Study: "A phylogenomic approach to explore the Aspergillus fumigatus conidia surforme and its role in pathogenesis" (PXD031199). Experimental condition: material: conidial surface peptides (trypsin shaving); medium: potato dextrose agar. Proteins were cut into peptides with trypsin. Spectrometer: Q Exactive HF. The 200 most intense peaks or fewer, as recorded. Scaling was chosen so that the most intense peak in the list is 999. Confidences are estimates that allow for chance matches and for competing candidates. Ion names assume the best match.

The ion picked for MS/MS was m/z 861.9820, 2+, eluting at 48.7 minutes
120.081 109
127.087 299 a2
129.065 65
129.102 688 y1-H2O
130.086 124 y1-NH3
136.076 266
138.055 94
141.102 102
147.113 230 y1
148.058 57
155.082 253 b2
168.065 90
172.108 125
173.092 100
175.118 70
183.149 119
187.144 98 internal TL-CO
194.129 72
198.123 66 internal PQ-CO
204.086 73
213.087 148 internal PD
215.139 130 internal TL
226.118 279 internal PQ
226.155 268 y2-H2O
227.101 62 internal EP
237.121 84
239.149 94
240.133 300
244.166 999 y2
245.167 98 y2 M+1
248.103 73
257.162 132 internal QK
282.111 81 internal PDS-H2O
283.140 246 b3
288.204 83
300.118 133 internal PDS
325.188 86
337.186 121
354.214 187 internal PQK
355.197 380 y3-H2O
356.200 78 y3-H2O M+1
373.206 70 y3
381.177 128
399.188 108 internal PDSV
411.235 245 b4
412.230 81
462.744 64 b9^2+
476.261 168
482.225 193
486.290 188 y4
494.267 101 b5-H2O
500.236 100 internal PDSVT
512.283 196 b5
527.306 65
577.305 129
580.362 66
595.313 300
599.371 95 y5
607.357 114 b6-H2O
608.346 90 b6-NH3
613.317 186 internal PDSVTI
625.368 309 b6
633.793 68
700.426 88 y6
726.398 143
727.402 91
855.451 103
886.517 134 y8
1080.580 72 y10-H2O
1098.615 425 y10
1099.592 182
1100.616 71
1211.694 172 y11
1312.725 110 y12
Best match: GPQKTLPDSVTIIEPK, confident, 99%
Modified residues: none; Error: -4.0 ppm; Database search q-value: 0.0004; Neutral mass: 1721.949 Da